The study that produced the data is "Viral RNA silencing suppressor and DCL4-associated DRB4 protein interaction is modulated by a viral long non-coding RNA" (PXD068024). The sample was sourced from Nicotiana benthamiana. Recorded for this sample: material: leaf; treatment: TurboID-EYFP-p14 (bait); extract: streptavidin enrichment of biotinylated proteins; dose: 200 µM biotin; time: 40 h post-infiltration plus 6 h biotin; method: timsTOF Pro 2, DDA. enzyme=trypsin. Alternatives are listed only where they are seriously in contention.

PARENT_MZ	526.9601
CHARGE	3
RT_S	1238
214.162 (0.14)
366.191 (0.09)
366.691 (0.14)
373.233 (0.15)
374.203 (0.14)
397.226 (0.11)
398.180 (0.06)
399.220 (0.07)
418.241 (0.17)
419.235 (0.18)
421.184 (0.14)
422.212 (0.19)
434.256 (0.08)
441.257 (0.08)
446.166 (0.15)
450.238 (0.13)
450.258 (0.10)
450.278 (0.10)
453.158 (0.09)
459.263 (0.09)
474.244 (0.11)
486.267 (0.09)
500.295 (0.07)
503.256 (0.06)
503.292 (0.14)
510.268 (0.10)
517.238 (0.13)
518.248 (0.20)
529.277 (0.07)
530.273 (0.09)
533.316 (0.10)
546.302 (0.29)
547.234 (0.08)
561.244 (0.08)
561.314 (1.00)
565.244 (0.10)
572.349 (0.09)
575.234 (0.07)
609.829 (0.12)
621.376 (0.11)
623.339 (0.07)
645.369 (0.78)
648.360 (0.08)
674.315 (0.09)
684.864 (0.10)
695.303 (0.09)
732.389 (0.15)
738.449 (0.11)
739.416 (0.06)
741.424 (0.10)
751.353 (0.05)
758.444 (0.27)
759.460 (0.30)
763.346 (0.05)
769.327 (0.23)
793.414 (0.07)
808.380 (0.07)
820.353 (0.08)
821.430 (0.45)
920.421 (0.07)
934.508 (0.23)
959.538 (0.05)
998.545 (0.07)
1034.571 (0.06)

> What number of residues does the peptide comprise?
Its length is 13 residues.

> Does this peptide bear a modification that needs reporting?
The answer is no.

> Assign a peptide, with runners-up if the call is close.
1. RLYQPYLVQGSVR	confident

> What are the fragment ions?
* 418.241 = y4
* 546.302 = y5
* 645.369 = y6
* 758.444 = y7
* 561.314 = b4
* 821.430 = b6
* 934.508 = b7
* 609.829 = b10^2+
* 529.277 = y5-NH3
* 741.424 = y7-NH3
* 533.316 = a4